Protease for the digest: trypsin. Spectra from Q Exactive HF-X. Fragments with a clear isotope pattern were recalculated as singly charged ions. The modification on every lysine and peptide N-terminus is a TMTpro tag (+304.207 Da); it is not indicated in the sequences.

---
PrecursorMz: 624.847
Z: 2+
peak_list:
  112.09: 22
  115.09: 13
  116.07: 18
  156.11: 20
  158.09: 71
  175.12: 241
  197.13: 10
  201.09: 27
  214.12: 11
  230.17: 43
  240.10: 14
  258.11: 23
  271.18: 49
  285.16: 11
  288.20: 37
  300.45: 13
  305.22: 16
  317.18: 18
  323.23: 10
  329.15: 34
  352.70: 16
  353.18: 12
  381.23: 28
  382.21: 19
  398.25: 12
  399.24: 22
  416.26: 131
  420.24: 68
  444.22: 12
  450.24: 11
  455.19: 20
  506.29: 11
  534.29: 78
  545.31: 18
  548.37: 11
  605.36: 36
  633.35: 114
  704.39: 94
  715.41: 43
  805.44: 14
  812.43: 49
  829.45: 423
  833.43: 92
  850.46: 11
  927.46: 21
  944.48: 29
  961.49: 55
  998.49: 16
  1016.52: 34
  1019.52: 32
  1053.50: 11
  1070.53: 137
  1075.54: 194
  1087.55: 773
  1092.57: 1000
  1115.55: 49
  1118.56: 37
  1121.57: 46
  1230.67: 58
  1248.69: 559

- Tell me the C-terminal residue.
  Arginine [R].

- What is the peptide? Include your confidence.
  #1 DNVAEQLR: 0.99

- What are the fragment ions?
  112.09,immonium R-NH3
158.09,y1-NH3
175.12,y1
271.18,y2-NH3
285.16,NVA internal
288.20,y2
305.22,tag ion
329.15,AEQ internal
398.25,y3-H2O
399.24,y3-NH3
416.26,y3
420.24,b1
506.29,a2
534.29,b2
545.31,y4
605.36,a3
633.35,b3
704.39,b4
715.41,y6
805.44,a5
812.43,y7-NH3
829.45,y7
833.43,b5
961.49,b6
1248.69,p

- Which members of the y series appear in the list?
  y1, y2, y3, y4, y6 and y7.

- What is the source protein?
  Prostaglandin reductase 2 (PTGR2, Q8N8N7), residues 211 to 218.